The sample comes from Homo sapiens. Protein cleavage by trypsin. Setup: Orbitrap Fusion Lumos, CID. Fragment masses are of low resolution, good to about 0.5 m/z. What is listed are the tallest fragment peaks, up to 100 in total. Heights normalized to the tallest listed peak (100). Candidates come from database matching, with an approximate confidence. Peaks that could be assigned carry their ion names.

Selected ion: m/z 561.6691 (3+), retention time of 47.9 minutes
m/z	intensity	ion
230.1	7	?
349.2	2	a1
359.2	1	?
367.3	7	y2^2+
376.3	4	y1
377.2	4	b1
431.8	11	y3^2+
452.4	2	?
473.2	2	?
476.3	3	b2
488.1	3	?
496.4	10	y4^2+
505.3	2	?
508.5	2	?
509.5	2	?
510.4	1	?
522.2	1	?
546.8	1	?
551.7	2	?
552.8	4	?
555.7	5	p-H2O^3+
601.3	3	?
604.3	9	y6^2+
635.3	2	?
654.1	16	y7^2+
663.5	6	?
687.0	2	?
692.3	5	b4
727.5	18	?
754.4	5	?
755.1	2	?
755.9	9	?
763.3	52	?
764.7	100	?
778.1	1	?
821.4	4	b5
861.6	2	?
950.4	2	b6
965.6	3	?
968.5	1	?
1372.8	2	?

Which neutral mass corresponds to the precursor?
1681.985 Da, i.e. (m/z − 1.00728) × 3.

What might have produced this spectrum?
(tmt)-FVSEEEK(tmt)K(tmt) - near certain

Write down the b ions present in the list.
b1, b2, b4, b5 and b6.

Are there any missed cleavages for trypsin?
Yes, 1; the enzyme did not cut after K7.

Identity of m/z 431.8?
The ion y3^2+ gives the peak at m/z 431.8; it corresponds to the last 3 residues (EKK), charge 2+.

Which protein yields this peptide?
Complement factor B (CFB, P00751), residues 632 to 639.